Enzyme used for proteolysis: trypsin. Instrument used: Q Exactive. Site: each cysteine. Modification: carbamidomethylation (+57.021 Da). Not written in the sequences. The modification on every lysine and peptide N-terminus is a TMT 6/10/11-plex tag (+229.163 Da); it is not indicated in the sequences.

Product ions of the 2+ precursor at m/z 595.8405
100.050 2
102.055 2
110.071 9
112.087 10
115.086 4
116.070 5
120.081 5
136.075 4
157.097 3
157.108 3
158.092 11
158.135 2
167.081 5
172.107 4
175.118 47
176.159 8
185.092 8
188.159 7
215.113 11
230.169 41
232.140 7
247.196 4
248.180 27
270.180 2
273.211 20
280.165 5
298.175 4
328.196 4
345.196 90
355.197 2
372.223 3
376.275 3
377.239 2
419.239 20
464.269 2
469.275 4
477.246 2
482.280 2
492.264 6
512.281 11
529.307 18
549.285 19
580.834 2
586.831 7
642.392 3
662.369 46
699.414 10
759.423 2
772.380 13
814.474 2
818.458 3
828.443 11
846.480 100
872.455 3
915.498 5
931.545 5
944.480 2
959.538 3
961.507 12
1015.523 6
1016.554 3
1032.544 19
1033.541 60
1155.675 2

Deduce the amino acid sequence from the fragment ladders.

The neutral mass is 1189.666 Da for the 2+ precursor at m/z 595.8405.

From the C-terminus, the y series, with water plus one proton (19.018) as its origin:
y1 175.118: +156.100 = R
y2 232.140: +57.022 = G
y? 529.307: +297.167 = residues not identified by this step
y? 642.392: +113.085 = L/I
y? 699.414: +57.022 = G
y? 846.480: +147.066 = F
What is left from the last y ion to MH+: 344.19 = tentatively D, after taking off the terminal +229.16

The b-ion series, read from the N-terminus, with a start of 1.007 (one proton):
b1 345.196: +344.189 = tentatively D, after taking off the terminal +229.16
b2 492.264: +147.068 = F
b3 549.285: +57.021 = G
b4 662.369: +113.084 = L/I
b5 759.423: +97.054 = P
b7 959.538: +200.115 = possibly L/I + S, or T + V
b8 1016.554: +57.016 = G
Mass difference, last b ion to MH+ minus H2O: 156.11 = R

Sequence with mass gaps: <344.189>FGLP<200.115>GR. Leu and Ile weigh the same, so both are written L.

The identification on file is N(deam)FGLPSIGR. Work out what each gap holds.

The gap of 344.189 is (tmt)-N(deam), calculated 344.190.
The gap of 200.115 is SI, calculated 200.116.
The peptide's calculated mass is 1189.666 Da.

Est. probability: 0.99
Ions assigned: {"846.480": "y8", "345.196": "b1", "175.118": "y1", "662.369": "b4", "230.169": "tag ion", "549.285": "b3", "529.307": "y5", "512.281": "y5-NH3", "158.092": "y1-NH3", "215.113": "y2-NH3", "828.443": "b6-H2O", "699.414": "y7", "112.087": "imm. R-NH3", "185.092": "int PS", "586.831": "precursor-H2O(2+)", "232.140": "y2", "492.264": "b2", "167.081": "int PS-H2O", "120.081": "imm. F", "280.165": "int LPS-H2O", "931.545": "a7", "328.196": "y3-NH3", "298.175": "int LPS", "959.538": "b7", "157.108": "y1-H2O", "1016.554": "b8", "157.097": "int PS-CO", "642.392": "y6", "464.269": "a2", "355.197": "int GLPS", "759.423": "b5"}